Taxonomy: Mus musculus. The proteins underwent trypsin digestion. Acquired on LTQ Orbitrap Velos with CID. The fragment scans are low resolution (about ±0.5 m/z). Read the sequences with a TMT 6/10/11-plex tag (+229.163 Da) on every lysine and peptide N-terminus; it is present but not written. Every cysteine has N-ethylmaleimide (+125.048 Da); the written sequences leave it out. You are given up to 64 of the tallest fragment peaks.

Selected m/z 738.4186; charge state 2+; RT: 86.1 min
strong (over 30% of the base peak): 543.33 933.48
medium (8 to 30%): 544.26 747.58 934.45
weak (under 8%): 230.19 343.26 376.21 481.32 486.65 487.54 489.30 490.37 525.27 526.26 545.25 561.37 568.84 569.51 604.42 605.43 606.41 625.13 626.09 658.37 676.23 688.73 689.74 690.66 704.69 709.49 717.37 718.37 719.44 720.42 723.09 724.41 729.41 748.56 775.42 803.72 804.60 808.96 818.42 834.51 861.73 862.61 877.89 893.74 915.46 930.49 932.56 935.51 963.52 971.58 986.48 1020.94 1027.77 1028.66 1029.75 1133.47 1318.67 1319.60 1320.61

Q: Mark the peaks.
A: 543.33 is y5, 986.48 is y9, 1133.47 is y10 +F, 343.26 is b1 +L, 490.37 is b2 +F, 561.37 is b3 +A, 747.58 is b4 +W, 818.42 is b5 +A, 933.48 is b6 +D, 525.27 is y5-H2O, 544.26 is y5 iso1, 934.45 is b6 iso1

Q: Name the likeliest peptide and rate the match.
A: LFAWADPTGIR
Est. probability: 99%

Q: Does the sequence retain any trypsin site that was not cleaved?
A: None were missed.

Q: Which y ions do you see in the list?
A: y5, y9 and y10.